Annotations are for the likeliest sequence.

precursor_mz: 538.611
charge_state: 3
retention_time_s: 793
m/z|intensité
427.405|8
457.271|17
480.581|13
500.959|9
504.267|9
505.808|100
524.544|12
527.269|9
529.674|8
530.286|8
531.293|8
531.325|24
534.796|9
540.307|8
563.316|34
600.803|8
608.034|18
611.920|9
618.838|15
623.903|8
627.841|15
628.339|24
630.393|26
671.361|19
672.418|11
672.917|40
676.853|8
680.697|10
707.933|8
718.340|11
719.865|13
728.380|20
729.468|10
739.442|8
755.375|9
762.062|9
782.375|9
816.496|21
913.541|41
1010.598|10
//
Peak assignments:
| m/z | ion |
|---|---|
| 531.325 | y4+ |
| 630.393 | y5+ |
| 729.468 | y6+ |
| 816.496 | y7+ |
| 913.541 | y8+ |
| 457.271 | y8++ |
| 1010.598 | y9+ |
| 505.808 | y9++ |
| 563.316 | y10++ |
| 627.841 | y11++ |
| 671.361 | y12++ |
| 728.380 | y13++ |
| 618.838 | y11-H2O++ |
| 719.865 | y13-NH3++ |
Putative peptide: ASNSEDPPSVVEVRK
Conf.: confident
Chemical formula: C67H112N20O26; Protein's organism: Mus musculus; Measured neutral mass: 1612.811 Da

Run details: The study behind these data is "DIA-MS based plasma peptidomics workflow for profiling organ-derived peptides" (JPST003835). The sample was sourced from Mus musculus. Sample details: material: liver; extract: endogenous peptide extract. Proteolytic digestion was not part of the sample preparation. The peptides were measured on timsTOF HT.